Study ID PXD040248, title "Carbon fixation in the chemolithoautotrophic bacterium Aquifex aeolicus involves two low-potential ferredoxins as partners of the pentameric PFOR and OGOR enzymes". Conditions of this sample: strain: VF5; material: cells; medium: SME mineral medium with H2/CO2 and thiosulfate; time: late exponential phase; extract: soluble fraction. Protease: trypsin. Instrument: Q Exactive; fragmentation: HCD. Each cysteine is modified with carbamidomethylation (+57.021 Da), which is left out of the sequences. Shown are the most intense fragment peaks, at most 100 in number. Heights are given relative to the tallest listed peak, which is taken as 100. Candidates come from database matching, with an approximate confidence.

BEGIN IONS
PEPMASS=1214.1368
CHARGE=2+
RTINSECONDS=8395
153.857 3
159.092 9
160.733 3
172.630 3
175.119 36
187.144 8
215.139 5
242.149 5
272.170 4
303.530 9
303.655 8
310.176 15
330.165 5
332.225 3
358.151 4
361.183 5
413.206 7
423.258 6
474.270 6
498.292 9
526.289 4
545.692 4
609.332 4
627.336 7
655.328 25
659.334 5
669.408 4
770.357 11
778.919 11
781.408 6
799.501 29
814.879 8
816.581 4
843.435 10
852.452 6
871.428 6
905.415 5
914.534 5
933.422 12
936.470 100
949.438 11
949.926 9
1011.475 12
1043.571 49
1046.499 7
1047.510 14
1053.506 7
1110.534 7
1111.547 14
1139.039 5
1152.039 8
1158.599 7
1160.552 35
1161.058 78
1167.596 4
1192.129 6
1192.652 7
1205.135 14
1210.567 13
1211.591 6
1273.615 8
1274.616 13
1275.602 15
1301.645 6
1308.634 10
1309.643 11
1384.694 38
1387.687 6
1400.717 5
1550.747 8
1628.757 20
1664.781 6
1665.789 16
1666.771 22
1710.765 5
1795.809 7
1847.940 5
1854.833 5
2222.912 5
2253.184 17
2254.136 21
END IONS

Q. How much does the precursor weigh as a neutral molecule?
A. 2426.259 Da, found by subtracting 1.00728 from the m/z and multiplying the difference by 2.

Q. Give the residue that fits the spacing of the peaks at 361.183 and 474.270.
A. They sit 113.087 apart, and that matches leucine or isoleucine (L/I) (residue mass 113.084).

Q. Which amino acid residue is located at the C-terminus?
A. Arginine [R].

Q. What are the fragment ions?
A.
| m/z | ion |
|---|---|
| 936.470 | y16²⁺ |
| 1043.571 | y9 |
| 1384.694 | b12 |
| 175.119 | y1 |
| 799.501 | y7 |
| 1628.757 | b14 |
| 2253.184 | b20 |
| 1205.135 | p-H2O²⁺ |
| 778.919 | y13²⁺ |
| 843.435 | y14²⁺ |
| 814.879 | b14²⁺ |
| 627.336 | y11-H2O²⁺ |
| 1158.599 | y10 |
| 474.270 | y4 |
| 871.428 | b8 |
| 1400.717 | y12 |
| 914.534 | y8 |
| 361.183 | y3 |
| 330.165 | int. TLD |

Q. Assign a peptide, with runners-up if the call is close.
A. IITLDGEERELDEDILVIADR
ID confidence: 99%

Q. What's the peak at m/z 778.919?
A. The m/z 778.919 peak is y13²⁺, meaning the last 13 residues (RELDEDILVIADR), charge 2+.